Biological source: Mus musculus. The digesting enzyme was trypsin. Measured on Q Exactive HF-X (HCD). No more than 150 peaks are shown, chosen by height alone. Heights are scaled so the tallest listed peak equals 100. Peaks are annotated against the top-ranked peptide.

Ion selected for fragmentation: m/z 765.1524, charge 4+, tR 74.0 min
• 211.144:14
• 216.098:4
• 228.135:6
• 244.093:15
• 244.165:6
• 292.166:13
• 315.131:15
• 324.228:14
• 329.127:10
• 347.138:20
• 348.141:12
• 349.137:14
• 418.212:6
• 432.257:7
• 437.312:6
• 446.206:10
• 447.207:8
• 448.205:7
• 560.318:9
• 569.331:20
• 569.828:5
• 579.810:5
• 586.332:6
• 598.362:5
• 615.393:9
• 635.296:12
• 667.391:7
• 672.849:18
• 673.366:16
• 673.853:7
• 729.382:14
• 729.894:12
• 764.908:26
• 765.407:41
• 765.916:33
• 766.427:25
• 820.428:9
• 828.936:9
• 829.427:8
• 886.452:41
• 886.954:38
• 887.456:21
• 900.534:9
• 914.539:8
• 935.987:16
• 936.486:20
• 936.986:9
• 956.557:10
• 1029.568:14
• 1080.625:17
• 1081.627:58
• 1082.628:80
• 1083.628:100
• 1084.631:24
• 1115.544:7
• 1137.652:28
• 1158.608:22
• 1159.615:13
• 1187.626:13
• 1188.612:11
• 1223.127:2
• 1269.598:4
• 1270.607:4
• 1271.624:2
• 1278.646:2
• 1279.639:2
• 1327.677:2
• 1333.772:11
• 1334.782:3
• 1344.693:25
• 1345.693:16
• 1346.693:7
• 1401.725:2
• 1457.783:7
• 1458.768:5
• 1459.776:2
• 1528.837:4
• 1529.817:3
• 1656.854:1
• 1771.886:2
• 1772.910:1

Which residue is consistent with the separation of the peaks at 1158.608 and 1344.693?
That is a gap of 186.085, so it matches tryptophan (W) (residue mass 186.079).

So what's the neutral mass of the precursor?
First m/z − 1.00728, then × 4: 3056.580 Da.

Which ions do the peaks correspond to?
m/z 432.257: y(3)+ +KER
m/z 560.318: y(4)+ +Q
m/z 900.534: y(7)+ +QVL
m/z 1029.568: y(8)+ +E
m/z 1158.608: y(9)+ +E
m/z 579.810: y(9)++
m/z 1344.693: y(10)+ +W
m/z 672.849: y(10)++
m/z 1457.783: y(11)+ +L
m/z 729.382: y(11)++
m/z 1528.837: y(12)+ +A
m/z 1656.854: y(13)+ +Q
m/z 828.936: y(13)++
m/z 1771.886: y(14)+ +D
m/z 886.452: y(14)++
m/z 935.987: y(15)++ +V
m/z 1278.646: y(21)++
m/z 292.166: b(2)+ +YK
m/z 615.393: b(5)+ +PII
m/z 1187.626: b(10)+
m/z 1401.725: b(12)+ +VD
m/z 1327.677: y(10)-NH3+
m/z 820.428: y(13)-NH3++
m/z 598.362: b(5)-NH3+
m/z 315.131: internal-DQA
m/z 324.228: internal-PII
m/z 437.312: internal-PIIL
m/z 886.954: y(14)++ iso1
m/z 887.456: y(14)++ iso2
m/z 936.486: y(15)++ iso1
m/z 936.986: y(15)++ iso2
m/z 1159.615: y(9)+ iso1
m/z 1345.693: y(10)+ iso1
m/z 1346.693: y(10)+ iso2

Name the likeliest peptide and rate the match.
YKPIILTDDQVDQALWEEQVLQKER [0.99]

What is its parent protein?
Mitochondrial import inner membrane translocase subunit Tim29 (Timm29, Q8BGX2), residues 223 to 247.

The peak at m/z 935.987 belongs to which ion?
m/z 935.987 = y(15)++; the last 15 residues (VDQALWEEQVLQKER), charge 2+.